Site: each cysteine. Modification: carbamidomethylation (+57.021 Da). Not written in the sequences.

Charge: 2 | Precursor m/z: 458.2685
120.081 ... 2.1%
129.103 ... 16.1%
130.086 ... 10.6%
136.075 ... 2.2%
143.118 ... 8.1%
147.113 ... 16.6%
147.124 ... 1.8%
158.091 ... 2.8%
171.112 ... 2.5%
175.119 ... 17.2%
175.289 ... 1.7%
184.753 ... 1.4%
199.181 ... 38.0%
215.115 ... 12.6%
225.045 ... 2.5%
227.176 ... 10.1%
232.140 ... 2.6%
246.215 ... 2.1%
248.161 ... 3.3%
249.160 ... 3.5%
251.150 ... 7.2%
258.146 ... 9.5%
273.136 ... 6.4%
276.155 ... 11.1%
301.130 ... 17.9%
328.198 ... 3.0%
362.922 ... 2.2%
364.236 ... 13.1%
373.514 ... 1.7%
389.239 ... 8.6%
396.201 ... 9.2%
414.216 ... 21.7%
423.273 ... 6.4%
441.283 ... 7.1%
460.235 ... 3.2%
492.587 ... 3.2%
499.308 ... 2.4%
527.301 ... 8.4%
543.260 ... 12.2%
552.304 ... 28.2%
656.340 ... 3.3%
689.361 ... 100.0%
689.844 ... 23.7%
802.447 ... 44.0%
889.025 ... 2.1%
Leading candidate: ILHYLEK
Probability correct: 99%
Close rivals: none
Molecular formula: C44H70N10O11
Theoretical neutral mass: 914.5226 Da
Matched intensity: 74%
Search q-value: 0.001
Protein's organism: Trichoplusia ni
Neutral mass: 914.522 Da
Stretches of unproven order: none
Fragment assignments: 129.103 y1-18, 130.086 y1-17, 136.075 imm(Y), 147.113 y1, 199.181 a2, 227.176 b2, 251.150 int LH, 258.146 y2-18, 273.136 int HY-28, 276.155 y2, 301.130 int HY, 364.236 b3, 389.239 y3, 414.216 int LHY, 527.301 b4, 543.260 int HYLE, 552.304 y4, 689.361 y5, 802.447 y6

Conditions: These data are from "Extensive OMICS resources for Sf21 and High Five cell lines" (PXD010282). The study covers Spodoptera frugiperda and Trichoplusia ni. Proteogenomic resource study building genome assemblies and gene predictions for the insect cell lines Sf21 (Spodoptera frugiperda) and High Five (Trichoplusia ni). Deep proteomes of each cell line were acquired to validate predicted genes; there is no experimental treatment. Experimental condition: strain: High Five; material: cells; extract: tryptic peptides, high pH reversed-phase prefractionated; method: MaxQuant Andromeda peak list, HCD FTMS. The protease here was trypsin. Fragment peaks have been charge-reduced to 1+ wherever their charge could be determined.